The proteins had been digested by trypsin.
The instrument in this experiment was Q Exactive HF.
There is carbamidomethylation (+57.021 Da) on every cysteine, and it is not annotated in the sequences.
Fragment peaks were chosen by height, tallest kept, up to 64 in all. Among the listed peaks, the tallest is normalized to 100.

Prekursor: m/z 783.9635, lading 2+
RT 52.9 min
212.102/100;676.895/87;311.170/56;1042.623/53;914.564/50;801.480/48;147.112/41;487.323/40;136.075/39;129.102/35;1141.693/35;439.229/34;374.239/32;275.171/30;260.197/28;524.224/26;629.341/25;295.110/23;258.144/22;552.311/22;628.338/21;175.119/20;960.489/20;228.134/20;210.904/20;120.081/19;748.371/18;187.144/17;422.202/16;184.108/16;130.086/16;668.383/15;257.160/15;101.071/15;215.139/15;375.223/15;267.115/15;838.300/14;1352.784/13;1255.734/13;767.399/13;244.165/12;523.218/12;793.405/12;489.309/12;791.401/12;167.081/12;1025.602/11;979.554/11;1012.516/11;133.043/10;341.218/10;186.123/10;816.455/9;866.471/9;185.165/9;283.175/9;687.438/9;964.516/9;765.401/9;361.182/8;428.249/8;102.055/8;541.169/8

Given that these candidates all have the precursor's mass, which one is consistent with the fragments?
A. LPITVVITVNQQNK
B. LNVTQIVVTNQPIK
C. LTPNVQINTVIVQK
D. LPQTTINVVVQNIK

Option C. In terms of matched b and y ions, the counts are 1 for A, 4 for B, 13 for C and 3 for D.

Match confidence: very strong, 99%
Explained peaks:
| m/z | ion |
|---|---|
| 101.071 | imm Q |
| 129.102 | y1-H2O |
| 130.086 | y1-NH3 |
| 147.112 | y1 |
| 187.144 | a2 |
| 215.139 | b2 |
| 257.160 | y2-H2O |
| 258.144 | y2-NH3 |
| 275.171 | y2 |
| 311.170 | internal PNV |
| 341.218 | internal VQI |
| 374.239 | y3 |
| 428.249 | internal INTV |
| 439.229 | internal PNVQ |
| 487.323 | y4 |
| 552.311 | internal PNVQI |
| 668.383 | y12-NH3 2+ |
| 676.895 | y12 2+ |
| 687.438 | y6 |
| 801.480 | y7 |
| 914.564 | y8 |
| 964.516 | b9-NH3 |
| 1025.602 | y9-NH3 |
| 1042.623 | y9 |
| 1141.693 | y10 |
| 1255.734 | y11 |
| 1352.784 | y12 |